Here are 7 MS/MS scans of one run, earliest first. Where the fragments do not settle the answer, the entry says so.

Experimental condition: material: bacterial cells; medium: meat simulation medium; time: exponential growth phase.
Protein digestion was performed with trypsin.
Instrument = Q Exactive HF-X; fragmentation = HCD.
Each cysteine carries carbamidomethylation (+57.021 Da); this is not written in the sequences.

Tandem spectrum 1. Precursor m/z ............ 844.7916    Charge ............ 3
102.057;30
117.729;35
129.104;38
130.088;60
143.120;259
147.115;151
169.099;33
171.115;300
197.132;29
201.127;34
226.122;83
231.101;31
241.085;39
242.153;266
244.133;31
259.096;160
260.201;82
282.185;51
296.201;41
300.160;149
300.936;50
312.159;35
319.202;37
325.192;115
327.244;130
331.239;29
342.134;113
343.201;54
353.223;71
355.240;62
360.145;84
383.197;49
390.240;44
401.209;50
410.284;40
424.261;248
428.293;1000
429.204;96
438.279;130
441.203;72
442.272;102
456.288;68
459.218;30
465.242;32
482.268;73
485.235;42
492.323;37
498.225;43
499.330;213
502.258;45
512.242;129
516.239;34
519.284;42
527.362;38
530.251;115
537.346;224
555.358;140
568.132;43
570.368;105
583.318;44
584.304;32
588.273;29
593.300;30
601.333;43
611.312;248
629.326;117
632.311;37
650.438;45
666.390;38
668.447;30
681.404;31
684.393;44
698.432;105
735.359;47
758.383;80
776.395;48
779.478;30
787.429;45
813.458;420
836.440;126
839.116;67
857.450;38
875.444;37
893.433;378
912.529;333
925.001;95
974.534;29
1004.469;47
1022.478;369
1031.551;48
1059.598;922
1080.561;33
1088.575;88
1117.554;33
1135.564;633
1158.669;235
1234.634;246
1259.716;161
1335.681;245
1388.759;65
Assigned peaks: 925.001 y15++ | 974.534 y16++ | 1031.551 y17++ | 1088.575 y18++ | 787.429 y20+++ | 244.133 b3 | 226.122 b3-H2O | 839.116 prec-NH3+++ | 102.057 Imm-E
Candidates, best first:
#1 ATALNNVSKEEWFRPTVEALTR, 0.60
Likely co-fragmented peptide: GIEETVFVDQAAPAIK/2 at m/z 844.46, with 147.115 y1 | 171.115 b2 | 260.201 y2 | 300.160 b3 | 331.239 y3 | 428.293 y4 | 429.204 b4 | 499.330 y5 | 530.251 b5 | 570.368 y6 | 629.326 b6 | 698.432 y7 | 776.395 b7 | 813.458 y8 | 912.529 y9 | 1059.598 y10 | 1158.669 y11 | 1259.716 y12 | 1388.759 y13

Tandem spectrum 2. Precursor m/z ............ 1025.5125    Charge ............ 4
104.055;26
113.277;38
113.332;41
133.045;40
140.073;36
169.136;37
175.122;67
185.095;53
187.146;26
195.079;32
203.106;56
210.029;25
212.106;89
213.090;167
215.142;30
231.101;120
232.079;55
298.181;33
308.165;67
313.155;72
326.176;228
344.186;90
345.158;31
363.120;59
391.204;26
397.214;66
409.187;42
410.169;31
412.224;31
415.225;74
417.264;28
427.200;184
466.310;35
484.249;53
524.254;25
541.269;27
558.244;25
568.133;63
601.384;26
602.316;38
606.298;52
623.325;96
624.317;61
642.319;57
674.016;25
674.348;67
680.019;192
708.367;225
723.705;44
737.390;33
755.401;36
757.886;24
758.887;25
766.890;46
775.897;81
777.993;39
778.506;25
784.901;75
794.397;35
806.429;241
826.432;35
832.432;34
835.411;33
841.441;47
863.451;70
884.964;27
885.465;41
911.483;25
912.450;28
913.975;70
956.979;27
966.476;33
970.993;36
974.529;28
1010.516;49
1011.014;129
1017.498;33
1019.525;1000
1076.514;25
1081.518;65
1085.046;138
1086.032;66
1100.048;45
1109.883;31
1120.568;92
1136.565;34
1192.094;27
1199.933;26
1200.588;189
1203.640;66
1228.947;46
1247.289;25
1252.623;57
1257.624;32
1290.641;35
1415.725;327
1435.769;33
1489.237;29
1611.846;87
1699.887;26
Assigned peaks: 175.122 y1 | 417.264 y3 | 601.384 y5 | 974.529 y8 | 1203.640 y11 | 1415.725 y13 | 708.367 y13++ | 1611.846 y15 | 806.429 y15++ | 863.451 y16++ | 913.975 y17++ | 970.993 y18++ | 1019.525 y19++ | 680.019 y19+++ | 1085.046 y20++ | 723.705 y20+++ | 1120.568 y21++ | 1200.588 y22++ | 1199.933 y35+++ | 1228.947 y36+++ | 1252.623 y37+++ | 231.101 b2 | 344.186 b3 | 415.225 b4 | 1699.887 b18 | 1010.516 y19-H2O++ | 1011.014 y19-NH3++ | 213.090 b2-H2O | 326.176 b3-H2O | 397.214 b4-H2O | 484.249 b5-H2O | 541.269 b6-H2O | 642.319 b7-H2O | 755.401 b8-H2O | 784.901 b17-H2O++ | 841.441 b18-H2O++ | 956.979 b20-H2O++ | 203.106 a2 | 187.146 internal TI-CO | 212.106 internal PN | 215.142 internal TI | 232.079 internal CA | 313.155 internal PNT | 363.120 internal CAM | 412.224 internal TNPV | 427.200 internal PNTN | 524.254 internal PNTNP | 623.325 internal PNTNPV | 104.055 Imm-M | 133.045 Imm-C(cam)
Candidates, best first:
#1 ETIASGTLAAAHGGFTTICAMPNTNPVPDSAANMQALNKR, 0.90
PTMs: only the fixed ones
Precursor error: +11.9 ppm

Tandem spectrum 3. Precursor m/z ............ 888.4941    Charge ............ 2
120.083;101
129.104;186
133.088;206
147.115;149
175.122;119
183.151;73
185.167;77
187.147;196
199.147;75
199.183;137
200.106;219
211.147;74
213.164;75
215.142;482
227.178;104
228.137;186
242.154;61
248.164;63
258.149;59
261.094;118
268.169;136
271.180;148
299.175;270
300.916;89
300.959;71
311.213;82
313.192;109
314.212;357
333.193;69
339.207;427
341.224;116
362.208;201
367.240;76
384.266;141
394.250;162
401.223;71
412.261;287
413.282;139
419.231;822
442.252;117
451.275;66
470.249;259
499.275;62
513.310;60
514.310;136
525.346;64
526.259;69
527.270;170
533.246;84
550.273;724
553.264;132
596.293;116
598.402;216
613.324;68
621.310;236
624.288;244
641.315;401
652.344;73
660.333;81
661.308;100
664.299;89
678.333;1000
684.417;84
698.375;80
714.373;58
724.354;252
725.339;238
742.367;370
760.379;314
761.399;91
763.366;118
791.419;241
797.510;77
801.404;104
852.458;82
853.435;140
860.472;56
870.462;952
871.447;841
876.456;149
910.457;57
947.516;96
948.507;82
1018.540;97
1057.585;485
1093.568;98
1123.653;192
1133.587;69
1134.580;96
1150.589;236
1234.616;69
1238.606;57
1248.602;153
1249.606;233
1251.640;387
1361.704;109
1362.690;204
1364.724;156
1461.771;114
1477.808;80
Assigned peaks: 147.115 y1 | 1093.568 y10 | 1150.589 y11 | 1251.640 y12 | 1364.724 y13 | 1477.808 y14 | 200.106 b3 | 299.175 b4 | 412.261 b5 | 525.346 b6 | 129.104 y1-H2O | 714.373 y6-NH3 | 1018.540 y9-H2O | 1234.616 y12-NH3 | 394.250 b5-H2O | 271.180 a4 | 384.266 a5 | 120.083 Imm-F
Candidates, best first:
#1 GAAVLITGGFGTNEEVIK, 0.90
PTMs: none
Precursor error: +15.3 ppm

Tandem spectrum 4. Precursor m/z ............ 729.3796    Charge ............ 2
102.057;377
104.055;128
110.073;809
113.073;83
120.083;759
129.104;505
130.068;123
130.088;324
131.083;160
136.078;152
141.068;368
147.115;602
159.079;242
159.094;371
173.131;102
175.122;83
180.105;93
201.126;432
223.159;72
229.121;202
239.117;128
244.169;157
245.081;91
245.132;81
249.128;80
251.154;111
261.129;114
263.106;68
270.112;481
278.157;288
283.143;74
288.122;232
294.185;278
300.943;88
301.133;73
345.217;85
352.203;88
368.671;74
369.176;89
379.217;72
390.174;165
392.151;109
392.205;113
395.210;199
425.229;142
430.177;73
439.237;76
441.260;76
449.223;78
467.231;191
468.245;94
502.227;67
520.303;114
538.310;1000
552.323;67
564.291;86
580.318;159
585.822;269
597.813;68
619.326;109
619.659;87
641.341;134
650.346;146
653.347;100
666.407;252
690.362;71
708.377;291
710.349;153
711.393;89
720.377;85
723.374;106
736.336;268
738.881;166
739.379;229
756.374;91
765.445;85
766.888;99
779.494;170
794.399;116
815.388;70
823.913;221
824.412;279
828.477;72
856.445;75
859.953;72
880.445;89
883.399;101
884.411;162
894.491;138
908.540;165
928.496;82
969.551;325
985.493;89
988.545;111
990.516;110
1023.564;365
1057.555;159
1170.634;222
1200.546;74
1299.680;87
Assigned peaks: 147.115 y1 | 294.185 y2 | 441.260 y3 | 538.310 y4 | 666.407 y5 | 779.494 y6 | 908.540 y7 | 1023.564 y8 | 1170.634 y9 | 585.822 y9++ | 1299.680 y10 | 650.346 y10++ | 159.079 b2 | 288.122 b3 | 129.104 y1-H2O | 130.088 y1-NH3 | 520.303 y4-H2O | 641.341 y10-H2O++ | 141.068 b2-H2O | 270.112 b3-H2O | 131.083 a2 | 720.377 prec-H2O++ | 392.151 internal EFD | 392.205 internal PFF | 102.057 Imm-E | 120.083 Imm-F
Candidates, best first:
#1 GTEFDELKPFFK, 0.99
PTMs: none
Precursor error: +14.3 ppm
Likely co-fragmented peptide: DLTHLQPANHYELNLFMK/3 at m/z 728.71, with 229.121 b2 | 278.157 y2 | 425.229 y3 | 467.231 b4 | 580.318 b5 | 708.377 b6 | 765.445 y6 | 894.491 y7 | 990.516 b9 | 1057.555 y8

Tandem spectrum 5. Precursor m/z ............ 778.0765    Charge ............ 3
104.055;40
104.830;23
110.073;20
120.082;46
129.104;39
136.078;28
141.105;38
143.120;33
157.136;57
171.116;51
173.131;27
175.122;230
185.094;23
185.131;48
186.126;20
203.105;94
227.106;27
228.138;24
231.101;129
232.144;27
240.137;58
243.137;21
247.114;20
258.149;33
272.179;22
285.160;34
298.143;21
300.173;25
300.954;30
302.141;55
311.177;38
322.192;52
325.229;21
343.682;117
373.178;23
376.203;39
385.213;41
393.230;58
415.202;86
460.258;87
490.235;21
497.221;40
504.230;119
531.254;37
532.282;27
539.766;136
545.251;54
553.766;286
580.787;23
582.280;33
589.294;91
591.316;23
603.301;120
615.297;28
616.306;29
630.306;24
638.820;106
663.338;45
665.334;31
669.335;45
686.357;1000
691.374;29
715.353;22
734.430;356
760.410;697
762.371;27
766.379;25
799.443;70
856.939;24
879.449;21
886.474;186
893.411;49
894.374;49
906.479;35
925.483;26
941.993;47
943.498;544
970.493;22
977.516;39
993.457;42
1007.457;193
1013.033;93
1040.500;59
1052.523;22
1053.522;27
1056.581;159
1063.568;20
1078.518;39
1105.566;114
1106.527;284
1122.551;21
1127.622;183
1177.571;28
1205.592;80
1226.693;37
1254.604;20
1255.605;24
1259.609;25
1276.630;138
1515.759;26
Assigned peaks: 175.122 y1 | 460.258 y4 | 686.357 y6 | 343.682 y6++ | 799.443 y7 | 886.474 y8 | 943.498 y9 | 1056.581 y10 | 1127.622 y11 | 1226.693 y12 | 228.138 b2 | 615.297 b5 | 762.371 b6 | 893.411 b7 | 1007.457 b8 | 504.230 b8++ | 1106.527 b9 | 553.766 b9++ | 1205.592 b10 | 603.301 b10++ | 1276.630 b11 | 638.820 b11++ | 669.335 y6-NH3 | 925.483 y9-H2O | 298.143 b3-NH3 | 373.178 b6-NH3++ | 545.251 b9-NH3++ | 1259.609 b11-NH3 | 630.306 b11-NH3++ | 1515.759 b14-H2O | 1013.033 b19-H2O++ | 143.120 internal VA-CO | 157.136 internal AI-CO | 171.116 internal VA | 185.131 internal AI | 227.106 internal PE | 240.137 internal IGS-H2O | 258.149 internal IGS | 104.055 Imm-M | 110.073 Imm-H | 120.082 Imm-F | 136.078 Imm-Y
Candidates, best first:
#1 INSHYFMNVVAIGSIPEAVDR, 0.99
PTMs: none
Precursor error: +16.9 ppm

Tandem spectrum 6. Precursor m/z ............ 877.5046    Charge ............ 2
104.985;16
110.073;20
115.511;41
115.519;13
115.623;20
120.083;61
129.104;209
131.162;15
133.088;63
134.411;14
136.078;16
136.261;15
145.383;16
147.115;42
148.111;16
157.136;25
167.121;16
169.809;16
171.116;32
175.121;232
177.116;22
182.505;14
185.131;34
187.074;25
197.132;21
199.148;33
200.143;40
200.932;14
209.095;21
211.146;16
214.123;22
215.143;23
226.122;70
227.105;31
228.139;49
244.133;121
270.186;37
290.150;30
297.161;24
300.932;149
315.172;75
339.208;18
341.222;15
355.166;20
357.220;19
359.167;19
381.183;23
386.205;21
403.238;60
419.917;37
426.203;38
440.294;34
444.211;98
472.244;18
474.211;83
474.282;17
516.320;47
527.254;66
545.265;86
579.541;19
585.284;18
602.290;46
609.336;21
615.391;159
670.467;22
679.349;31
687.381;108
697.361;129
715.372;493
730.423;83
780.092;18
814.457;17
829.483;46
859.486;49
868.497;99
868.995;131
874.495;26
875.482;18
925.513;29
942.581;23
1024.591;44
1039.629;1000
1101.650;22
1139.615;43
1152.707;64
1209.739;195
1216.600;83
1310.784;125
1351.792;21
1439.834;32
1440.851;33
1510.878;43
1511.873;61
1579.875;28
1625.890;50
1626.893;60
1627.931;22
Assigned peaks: 175.121 y1 | 290.150 y2 | 403.238 y3 | 516.320 y4 | 615.391 y5 | 730.423 y6 | 829.483 y7 | 942.581 y8 | 1039.629 y9 | 1152.707 y10 | 1209.739 y11 | 1310.784 y12 | 1439.834 y13 | 1510.878 y14 | 1625.890 y15 | 244.133 b2 | 315.172 b3 | 444.211 b4 | 545.265 b5 | 602.290 b6 | 715.372 b7 | 925.513 b9 | 1024.591 b10 | 1139.615 b11 | 1579.875 b15 | 386.205 y3-NH3 | 226.122 b2-H2O | 227.105 b2-NH3 | 297.161 b3-H2O | 426.203 b4-H2O | 527.254 b5-H2O | 697.361 b7-H2O | 687.381 a7 | 868.497 prec-H2O++ | 868.995 prec-NH3++ | 171.116 internal GL | 187.074 internal DA | 211.146 internal LP | 1511.873 y14 13C | 1626.893 y15 13C
Candidates, best first:
#1 KDAETGLPLVDVILDR, 0.99
PTMs: none
Precursor error: +18.5 ppm

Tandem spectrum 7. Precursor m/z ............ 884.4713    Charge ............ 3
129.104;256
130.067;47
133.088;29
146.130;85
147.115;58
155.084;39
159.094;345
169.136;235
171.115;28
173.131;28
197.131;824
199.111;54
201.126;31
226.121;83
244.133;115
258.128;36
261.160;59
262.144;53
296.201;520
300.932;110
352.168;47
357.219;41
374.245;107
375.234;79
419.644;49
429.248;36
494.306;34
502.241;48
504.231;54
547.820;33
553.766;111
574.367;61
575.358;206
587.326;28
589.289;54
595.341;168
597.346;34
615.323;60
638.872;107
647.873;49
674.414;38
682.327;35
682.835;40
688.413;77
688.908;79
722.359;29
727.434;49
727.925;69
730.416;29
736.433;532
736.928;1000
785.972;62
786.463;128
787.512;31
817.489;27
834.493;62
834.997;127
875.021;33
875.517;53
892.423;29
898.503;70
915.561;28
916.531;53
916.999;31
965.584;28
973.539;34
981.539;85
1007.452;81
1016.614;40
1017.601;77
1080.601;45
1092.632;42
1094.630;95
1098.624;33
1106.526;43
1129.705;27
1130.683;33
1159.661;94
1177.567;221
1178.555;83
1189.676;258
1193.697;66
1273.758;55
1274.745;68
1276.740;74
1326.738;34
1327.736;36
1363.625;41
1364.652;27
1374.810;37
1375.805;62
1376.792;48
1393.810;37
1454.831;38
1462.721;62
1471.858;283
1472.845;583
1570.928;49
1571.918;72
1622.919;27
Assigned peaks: 147.115 y1 | 575.358 y5 | 817.489 y7 | 1092.632 y10 | 1189.676 y11 | 595.341 y11++ | 352.168 b3 | 892.423 b8 | 1007.452 b9 | 504.231 b9++ | 1106.526 b10 | 553.766 b10++ | 1177.567 b11 | 589.289 b11++ | 1363.625 b12 | 682.327 b12++ | 1462.721 b13 | 129.104 y1-H2O | 201.126 y2-NH3 | 1017.601 y9-H2O | 159.094 Imm-W | 682.835 b12++ 13C
Candidates, best first:
#1 HDVPTDNIDVAWVPGAFEIPFIAK, 0.90
PTMs: none
Precursor error: +18.4 ppm
Likely co-fragmented peptide: VPVPTGSLTELVTVLDK/2 at m/z 884.52, with 197.131 b2 | 262.144 y2 | 296.201 b3 | 494.306 b5 | 674.414 y6 | 981.539 b10 | 1094.630 b11 | 1130.683 y10 | 1193.697 b12 | 1274.745 y12 | 1393.810 b14 | 1472.845 y14 | 1571.918 y15